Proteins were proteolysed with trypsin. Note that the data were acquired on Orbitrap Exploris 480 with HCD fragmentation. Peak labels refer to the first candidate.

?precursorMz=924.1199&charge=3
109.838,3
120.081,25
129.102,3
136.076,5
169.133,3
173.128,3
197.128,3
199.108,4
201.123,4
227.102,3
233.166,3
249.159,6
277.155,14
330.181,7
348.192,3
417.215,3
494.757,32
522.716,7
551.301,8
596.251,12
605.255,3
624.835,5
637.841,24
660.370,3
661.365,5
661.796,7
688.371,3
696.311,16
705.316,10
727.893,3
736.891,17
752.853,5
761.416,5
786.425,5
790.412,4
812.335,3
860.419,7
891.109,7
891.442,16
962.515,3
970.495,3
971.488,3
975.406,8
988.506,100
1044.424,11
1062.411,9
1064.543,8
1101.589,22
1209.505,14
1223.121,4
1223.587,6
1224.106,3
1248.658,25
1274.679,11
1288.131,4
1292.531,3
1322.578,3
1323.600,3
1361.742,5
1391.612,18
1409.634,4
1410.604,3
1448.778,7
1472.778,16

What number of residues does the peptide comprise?
Peptide length = 24 residues.

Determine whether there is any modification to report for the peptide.
No modification to report.

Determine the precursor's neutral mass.
The expression (m/z − 1.00728) × 3 evaluates to 2769.338 Da.

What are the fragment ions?
y5 661.365 | y6 790.412 | y7 891.442 | y8 988.506 | y8^2+ 494.757 | y9 1101.589 | y9^2+ 551.301 | y10 1248.658 | y10^2+ 624.835 | y11 1361.742 | y12 1448.778 | b2 197.128 | b8 812.335 | b9 975.406 | b11 1209.505 | b12 1322.578 | b13 1409.634 | y1-18 129.102 | y8-18 970.495 | y8-17 971.488 | b10-18 1044.424 | b13-18 1391.612 | a2 169.133 | internal-LS-28 173.128 | internal-PT 199.108 | internal-LS 201.123 | internal-PE 227.102 | internal-SFL-18 330.181 | internal-SFL 348.192 | imm F 120.081 | imm Y 136.076

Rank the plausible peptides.
VPEGGEENYSFLSIFLPTEEQTRK [highly likely]

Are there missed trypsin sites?
Yes: after R23 (1 in all).